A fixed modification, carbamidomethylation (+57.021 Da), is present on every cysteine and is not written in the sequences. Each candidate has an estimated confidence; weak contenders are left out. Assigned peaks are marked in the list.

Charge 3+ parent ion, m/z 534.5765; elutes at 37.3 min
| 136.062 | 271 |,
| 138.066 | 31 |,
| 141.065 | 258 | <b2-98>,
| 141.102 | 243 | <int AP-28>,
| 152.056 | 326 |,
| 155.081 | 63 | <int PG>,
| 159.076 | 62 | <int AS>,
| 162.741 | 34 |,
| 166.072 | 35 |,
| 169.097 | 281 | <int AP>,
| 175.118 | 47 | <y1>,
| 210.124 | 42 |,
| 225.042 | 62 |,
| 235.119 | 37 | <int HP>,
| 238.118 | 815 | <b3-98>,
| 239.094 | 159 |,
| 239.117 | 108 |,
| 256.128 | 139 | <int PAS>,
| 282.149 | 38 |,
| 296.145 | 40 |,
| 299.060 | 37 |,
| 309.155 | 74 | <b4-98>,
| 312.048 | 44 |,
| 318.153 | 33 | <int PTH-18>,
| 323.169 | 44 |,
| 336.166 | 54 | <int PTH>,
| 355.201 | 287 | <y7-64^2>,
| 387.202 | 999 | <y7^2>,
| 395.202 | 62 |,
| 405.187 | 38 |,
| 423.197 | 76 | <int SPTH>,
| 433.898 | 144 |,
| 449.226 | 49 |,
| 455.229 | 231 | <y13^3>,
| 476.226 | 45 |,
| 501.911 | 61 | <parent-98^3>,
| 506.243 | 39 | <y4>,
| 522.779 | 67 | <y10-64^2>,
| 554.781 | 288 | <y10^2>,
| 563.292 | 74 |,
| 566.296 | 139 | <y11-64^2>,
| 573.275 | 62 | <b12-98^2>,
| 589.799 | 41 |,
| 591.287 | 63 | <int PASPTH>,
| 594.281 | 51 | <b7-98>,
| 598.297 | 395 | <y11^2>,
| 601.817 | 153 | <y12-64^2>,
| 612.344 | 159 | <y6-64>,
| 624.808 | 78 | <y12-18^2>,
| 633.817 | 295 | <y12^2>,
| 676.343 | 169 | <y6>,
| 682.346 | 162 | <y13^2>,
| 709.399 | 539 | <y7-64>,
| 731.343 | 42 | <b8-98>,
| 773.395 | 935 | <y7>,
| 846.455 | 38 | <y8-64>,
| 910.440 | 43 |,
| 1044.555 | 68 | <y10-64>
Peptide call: S[Phospho]APASPTHPGLM[Oxidation]SPR (prob. 99%)
PTMs: phosphorylation on S1 and oxidation on M12 | Elemental formula: C64H105N20O24PS | Mass error: +0.5 ppm | Bonds covered: 8 of 14 | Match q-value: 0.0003 | Source protein: Forkhead box protein K1 (FOXK1, P85037) | Position in protein: 416-430 | Protein's organism: Homo sapiens | Neutral mass: 1600.708 Da | Stretches of unproven order: S1-A2, P6-H8, G10-L11, M12-P14

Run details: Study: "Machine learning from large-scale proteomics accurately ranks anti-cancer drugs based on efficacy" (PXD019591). The biological material was derived from Homo sapiens. Conditions of this sample: material: cancer cell line. Proteins were proteolysed with trypsin. Instrument: Q Exactive Plus, HCD.